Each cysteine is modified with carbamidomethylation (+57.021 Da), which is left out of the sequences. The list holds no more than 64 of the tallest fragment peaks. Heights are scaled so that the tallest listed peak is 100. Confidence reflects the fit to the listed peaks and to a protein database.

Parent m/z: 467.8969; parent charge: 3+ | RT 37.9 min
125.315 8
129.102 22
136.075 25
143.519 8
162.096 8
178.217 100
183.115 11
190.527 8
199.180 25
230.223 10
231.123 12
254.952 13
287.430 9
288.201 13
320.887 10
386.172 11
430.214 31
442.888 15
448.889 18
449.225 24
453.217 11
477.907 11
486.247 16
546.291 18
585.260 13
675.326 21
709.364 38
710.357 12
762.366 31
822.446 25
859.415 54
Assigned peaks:
- 859.415: y(7)
- 762.366: y(6)
- 430.214: y(7)^2+
- 136.075: immonium Y
- 675.326: y(5)
- 546.291: y(4)
- 288.201: y(2)
Leading candidate: YK[GG]HPSEEELR
Reliability: confident
Could also be: none close
Mods: a diglycine remnant of ubiquitin on K2 | Formula: C60H92N18O21 | Precursor mass error: +0.3 ppm | Matched intensity: 31% | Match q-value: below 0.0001 | Protein: Transmembrane protein 161A (TMEM161A, Q9NX61) | Organism: Homo sapiens | Observed mass: 1400.669 Da | Order taken from the database: Y1-H3, L9-R10

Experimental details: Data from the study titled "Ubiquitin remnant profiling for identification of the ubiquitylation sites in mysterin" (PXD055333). Taxon: Homo sapiens. Conditions of this sample: strain: HEK293T; material: cells; extract: K-ε-GG ubiquitin remnant peptide enrichment. Digestion enzyme: trypsin. Recorded with HCD fragmentation (instrument: Orbitrap Fusion Lumos).